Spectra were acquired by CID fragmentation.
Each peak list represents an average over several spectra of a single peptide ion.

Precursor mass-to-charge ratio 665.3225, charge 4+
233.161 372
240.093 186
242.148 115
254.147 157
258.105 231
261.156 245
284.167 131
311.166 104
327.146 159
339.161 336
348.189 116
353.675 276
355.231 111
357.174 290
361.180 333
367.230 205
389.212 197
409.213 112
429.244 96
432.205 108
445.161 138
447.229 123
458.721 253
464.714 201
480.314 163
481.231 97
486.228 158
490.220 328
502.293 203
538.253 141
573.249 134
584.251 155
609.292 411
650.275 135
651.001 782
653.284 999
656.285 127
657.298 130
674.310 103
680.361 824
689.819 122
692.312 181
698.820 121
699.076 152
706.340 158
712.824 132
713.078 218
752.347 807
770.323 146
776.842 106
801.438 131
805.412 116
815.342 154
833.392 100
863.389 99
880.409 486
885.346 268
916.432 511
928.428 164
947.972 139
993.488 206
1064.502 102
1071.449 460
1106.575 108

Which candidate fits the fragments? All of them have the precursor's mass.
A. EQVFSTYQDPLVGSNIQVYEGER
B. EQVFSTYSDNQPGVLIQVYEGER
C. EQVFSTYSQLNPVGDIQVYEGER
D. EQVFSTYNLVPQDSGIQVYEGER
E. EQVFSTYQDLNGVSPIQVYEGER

B (EQVFSTYSDNQPGVLIQVYEGER).

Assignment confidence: high
Annotated peaks:
* 361.180 = y3
* 490.220 = y4
* 653.284 = y5
* 327.146 = y5^2
* 752.347 = y6
* 880.409 = y7
* 993.488 = y8
* 1106.575 = y9
* 680.361 = y12^2
* 258.105 = b2
* 357.174 = b3
* 692.312 = b6
* 863.389 = y7-NH3
* 240.093 = b2-H2O
* 339.161 = b3-H2O
* 486.228 = b4-H2O
* 674.310 = b6-H2O
* 242.148 = int IQ
* 254.147 = int PGV
* 355.231 = int LIQ
* 367.230 = int PGVL
* 445.161 = int SDNQ
* 480.314 = int PGVLI